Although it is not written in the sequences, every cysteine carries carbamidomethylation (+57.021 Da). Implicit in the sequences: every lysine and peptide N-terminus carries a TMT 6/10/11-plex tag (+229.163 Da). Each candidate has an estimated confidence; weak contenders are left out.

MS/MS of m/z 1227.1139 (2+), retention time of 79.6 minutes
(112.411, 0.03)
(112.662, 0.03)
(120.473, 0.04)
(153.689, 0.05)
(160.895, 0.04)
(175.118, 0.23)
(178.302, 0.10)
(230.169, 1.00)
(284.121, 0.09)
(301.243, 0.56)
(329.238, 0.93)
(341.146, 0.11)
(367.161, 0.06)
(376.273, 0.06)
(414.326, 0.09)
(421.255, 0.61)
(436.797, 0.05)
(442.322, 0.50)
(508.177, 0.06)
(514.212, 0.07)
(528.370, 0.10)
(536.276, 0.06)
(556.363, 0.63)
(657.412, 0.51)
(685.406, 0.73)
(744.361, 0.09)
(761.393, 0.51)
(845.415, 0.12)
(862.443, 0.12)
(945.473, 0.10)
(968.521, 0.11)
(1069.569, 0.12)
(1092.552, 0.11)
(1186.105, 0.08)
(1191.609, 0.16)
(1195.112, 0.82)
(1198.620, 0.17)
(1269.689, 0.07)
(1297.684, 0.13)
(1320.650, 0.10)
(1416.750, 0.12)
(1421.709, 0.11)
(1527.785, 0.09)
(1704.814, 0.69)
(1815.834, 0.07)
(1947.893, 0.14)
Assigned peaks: [(175.118, "y1"), (421.255, "y3"), (536.276, "y4"), (761.393, "y6"), (862.443, "y7"), (329.238, "b1"), (442.322, "b2"), (556.363, "b3"), (685.406, "b4"), (968.521, "b7"), (1069.569, "b8"), (1198.620, "b9"), (1297.684, "b10"), (744.361, "y6-NH3"), (845.415, "y7-NH3"), (945.473, "y8-CH4SO"), (1092.552, "y9-CH4SO"), (1191.609, "y10-CH4SO"), (1320.650, "y11-CH4SO"), (1421.709, "y12-CH4SO"), (1704.814, "y15-CH4SO"), (1947.893, "y17-CH4SO"), (1527.785, "b12-CH4SO"), (301.243, "a1"), (414.326, "a2"), (528.370, "a3"), (657.412, "a4"), (1269.689, "a10"), (1195.112, "precursor-CH4SO²⁺"), (284.121, "EPG internal"), (341.146, "NEP internal"), (514.212, "PGETE internal"), (230.169, "cleaved tag")]
Call: VINEPGETEVFM[Oxidation]TPQDFVR, probability 99%
PTMs: oxidation on M12
Mass error: -0.6 ppm
Matched intensity: 93%
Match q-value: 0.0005
Protein: Calcium uptake protein 1, mitochondrial (Micu1, Q8VCX5)
Taxon: Mus musculus
Order not fixed by the main ion series: P5-E7, F11-M12, P14-Q15, F17-V18

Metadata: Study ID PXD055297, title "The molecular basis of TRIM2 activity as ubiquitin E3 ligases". The study covers Homo sapiens and Mus musculus. Experimental condition: method: TMT isobaric labelling, high pH reversed-phase fractionation, nanoLC-MS/MS DDA; fraction: fraction 10. Enzyme: trypsin. Method used for fragmentation: HCD.